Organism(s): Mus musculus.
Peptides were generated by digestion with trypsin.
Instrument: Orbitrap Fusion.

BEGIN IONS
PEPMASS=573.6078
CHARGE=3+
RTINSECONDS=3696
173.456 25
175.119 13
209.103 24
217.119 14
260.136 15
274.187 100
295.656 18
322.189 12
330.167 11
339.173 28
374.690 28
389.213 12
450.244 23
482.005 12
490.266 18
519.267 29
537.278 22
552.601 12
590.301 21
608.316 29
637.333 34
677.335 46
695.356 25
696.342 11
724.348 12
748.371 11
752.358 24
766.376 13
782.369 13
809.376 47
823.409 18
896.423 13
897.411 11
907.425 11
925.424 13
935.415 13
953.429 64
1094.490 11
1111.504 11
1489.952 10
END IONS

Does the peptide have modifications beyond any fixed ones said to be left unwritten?
Yes. Modification list: formylation on S12.

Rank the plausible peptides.
1. HALQSASAGSGS[Formyl]FTDVR, probable

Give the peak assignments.
175.12 y1, 209.10 b2, 260.14 b5-H2O++, 274.19 y2, 295.66 b6-H2O++, 322.19 b3, 339.17 b7-H2O++, 374.69 b8-H2O++, 389.21 y3, 450.24 b4, 490.27 y4, 519.27 b5-H2O, 537.28 b5, 590.30 b6-H2O, 608.32 b6, 637.33 y5, 677.34 b7-H2O, 695.36 b7, 748.37 b8-H2O, 752.36 y6, 766.38 b8, 782.37 y16-H2O++, 809.38 y7, 823.41 b9, 896.42 y8, 935.42 y9-H2O, 953.43 y9, 1094.49 y11-NH3, 1111.50 y11